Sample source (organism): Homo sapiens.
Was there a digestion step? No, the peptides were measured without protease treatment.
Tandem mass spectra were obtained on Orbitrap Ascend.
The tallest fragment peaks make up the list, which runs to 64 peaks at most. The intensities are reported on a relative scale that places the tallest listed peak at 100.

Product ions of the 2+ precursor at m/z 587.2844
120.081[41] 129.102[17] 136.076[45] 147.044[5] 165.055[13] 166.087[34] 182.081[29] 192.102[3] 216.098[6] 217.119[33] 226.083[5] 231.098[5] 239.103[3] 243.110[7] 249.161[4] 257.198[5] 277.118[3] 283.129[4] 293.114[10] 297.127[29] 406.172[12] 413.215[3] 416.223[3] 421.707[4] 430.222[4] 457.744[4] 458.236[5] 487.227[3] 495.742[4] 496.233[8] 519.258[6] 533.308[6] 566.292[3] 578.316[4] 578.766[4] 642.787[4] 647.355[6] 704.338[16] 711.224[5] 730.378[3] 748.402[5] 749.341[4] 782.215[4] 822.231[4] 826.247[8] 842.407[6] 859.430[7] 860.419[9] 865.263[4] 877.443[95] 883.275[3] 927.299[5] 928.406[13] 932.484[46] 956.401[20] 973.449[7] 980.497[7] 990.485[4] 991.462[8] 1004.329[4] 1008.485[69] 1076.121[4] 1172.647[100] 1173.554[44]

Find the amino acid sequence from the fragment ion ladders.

At charge 2+, a precursor m/z of 587.2844 gives a neutral mass of 1172.554 Da.

b series, N-terminal residue first, counted from a proton (1.007):
b2 257.198: +256.191 = perhaps K + K
b4 533.308: +276.110 = possibly E + F (order not shown)
b5 647.355: +114.047 = N
b6 748.402: +101.047 = T
b7 877.443: +129.041 = E
b8 1008.485: +131.042 = M
Gap between the last b ion and the whole peptide (MH+, less water): 147.07 = F

These steps get as far as {256.191}{276.110}NTEMF, leaving the gaps open.

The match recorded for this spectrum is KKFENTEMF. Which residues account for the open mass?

256.191 = KK (calculated 256.190)
276.110 = FE (calculated 276.111)
The whole peptide comes to 1172.554 Da, against 1172.554 measured.

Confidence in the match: 0.99
Peak assignments:
- y1, 166.087
- y2, 297.127
- b2, 257.198
- b4, 533.308
- b5, 647.355
- b6, 748.402
- b7, 877.443
- b8, 1008.485
- b7-H2O, 859.430
- b7-NH3, 860.419
- b7-H2O++, 430.222
- b8-NH3, 991.462
- b8-H2O++, 495.742
- b8-NH3++, 496.233
- int KFEN, 519.258
- imm F, 120.081